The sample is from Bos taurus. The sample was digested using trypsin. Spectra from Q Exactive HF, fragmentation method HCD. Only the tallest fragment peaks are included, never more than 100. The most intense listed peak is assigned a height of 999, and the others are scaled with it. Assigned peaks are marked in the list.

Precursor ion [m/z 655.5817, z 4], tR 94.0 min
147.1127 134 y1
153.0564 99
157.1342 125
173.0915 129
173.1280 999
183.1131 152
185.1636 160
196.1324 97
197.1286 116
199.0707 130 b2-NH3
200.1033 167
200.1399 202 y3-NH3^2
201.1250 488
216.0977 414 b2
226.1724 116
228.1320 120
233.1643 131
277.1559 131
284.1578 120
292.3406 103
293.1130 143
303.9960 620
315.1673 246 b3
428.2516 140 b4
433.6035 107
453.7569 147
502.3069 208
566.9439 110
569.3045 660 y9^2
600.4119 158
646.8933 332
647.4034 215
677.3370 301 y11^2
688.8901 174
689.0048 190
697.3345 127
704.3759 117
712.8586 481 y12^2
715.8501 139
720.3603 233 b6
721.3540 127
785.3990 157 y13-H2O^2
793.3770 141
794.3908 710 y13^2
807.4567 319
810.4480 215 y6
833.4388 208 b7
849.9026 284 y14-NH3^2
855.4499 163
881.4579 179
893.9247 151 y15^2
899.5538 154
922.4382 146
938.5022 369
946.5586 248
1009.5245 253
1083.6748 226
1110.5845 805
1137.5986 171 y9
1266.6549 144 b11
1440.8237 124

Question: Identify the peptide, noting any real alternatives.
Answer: TNVLYELAQYASEPTEHEQLRK, 99%

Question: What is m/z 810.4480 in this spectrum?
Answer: The peak at m/z 810.4480 is assigned to y6, which represents the last 6 residues (HEQLRK), charge 1+.

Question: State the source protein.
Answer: NADPH--cytochrome P450 reductase (POR, Q3SYT8), residues 383 to 404.

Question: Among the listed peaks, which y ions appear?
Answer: y1, y6, y9, y11, y12, y13 and y15.

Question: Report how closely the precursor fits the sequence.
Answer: The m/z calculates to 655.5817, so the error is 0.0 ppm.